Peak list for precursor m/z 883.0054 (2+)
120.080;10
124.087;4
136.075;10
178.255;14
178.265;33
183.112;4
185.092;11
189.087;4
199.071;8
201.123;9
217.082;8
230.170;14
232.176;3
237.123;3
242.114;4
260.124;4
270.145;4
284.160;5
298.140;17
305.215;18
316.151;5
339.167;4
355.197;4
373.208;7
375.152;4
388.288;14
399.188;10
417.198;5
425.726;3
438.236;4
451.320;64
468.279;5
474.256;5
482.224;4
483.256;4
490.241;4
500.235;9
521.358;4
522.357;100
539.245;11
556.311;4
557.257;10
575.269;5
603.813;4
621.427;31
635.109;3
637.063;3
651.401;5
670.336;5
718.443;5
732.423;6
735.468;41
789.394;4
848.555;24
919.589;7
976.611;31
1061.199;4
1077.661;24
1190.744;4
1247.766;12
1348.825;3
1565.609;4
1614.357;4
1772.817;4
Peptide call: DTVTTGLTGALNVAK[TMTpro]
ID confidence: uncertain, 50%
Other possibilities: DTVTTGLTGAINVAK[TMTpro] (uncertain, 50%)
Mass alone cannot separate the I and L versions.
Observed mass: 1763.996 Da
Marked peaks, assuming the first: int TV-H2O (183.112); a2 (189.087); b2-H2O (199.071); int TV (201.123); b2 (217.082); int TTG-H2O (242.114); int TTG (260.124); b3-H2O (298.140); tag ion (305.215); b3 (316.151); int TTGL (373.208); b4-H2O (399.188); b4 (417.198); y1 (451.320); b5-H2O (500.235); y2 (522.357); b6-H2O (557.257); b6 (575.269); y3 (621.427); b7-H2O (670.336); y4-NH3 (718.443); y4 (735.468); b8 (789.394); y5 (848.555); y6 (919.589); y7 (976.611); y8 (1077.661); y9 (1190.744); y10 (1247.766); y11 (1348.825)

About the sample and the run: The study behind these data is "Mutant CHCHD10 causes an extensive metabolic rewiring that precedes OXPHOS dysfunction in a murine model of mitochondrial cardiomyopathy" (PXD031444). Species: Mus musculus. The sample: material: heart. The digesting enzyme was trypsin. Run on Orbitrap Fusion Lumos, fragmented with HCD.